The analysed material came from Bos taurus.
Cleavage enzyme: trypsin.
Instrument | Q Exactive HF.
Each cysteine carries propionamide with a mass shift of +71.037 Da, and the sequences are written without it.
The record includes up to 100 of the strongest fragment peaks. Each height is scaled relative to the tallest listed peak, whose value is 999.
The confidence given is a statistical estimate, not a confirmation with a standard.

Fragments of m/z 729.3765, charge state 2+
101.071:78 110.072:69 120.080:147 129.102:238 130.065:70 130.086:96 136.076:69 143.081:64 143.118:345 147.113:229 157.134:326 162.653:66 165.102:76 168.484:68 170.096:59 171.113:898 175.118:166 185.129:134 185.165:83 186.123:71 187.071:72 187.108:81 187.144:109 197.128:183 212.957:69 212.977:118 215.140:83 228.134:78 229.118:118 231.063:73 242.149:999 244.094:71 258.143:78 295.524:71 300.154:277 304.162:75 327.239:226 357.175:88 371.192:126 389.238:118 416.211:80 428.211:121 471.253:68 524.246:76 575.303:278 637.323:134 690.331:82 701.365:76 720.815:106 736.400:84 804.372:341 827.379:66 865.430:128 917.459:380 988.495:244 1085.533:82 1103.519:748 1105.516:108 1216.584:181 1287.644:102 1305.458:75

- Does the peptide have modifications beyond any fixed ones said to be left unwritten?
  Yes, this peptide carries deamidation on Q13.

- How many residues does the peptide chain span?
  Length: 14 residues.

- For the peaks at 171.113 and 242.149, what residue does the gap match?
  Gap: 71.036 | Match: alanine (A) | Residue mass: 71.037

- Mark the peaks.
  - 129.102: y1-H2O
- 130.086: y1-NH3
- 143.081: AA internal
- 143.118: a2
- 147.113: y1
- 157.134: AI-CO internal
- 171.113: b2
- 185.129: AI internal
- 187.071: DA internal
- 228.134: LN internal
- 229.118: ID internal
- 242.149: b3
- 258.143: y2-H2O
- 300.154: AID internal
- 371.192: AAID internal
- 389.238: y3
- 575.303: y5
- 690.331: y6
- 804.372: y7
- 917.459: y8
- 988.495: y9
- 1103.519: y10
- 1287.644: y12

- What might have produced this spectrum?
  VAAIDALNDGELQ(deam)K, 98%

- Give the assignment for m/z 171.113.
  The identity of the m/z 171.113 peak is b2: the first 2 residues (VA), charge 1+.

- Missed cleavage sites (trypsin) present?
  No missed sites.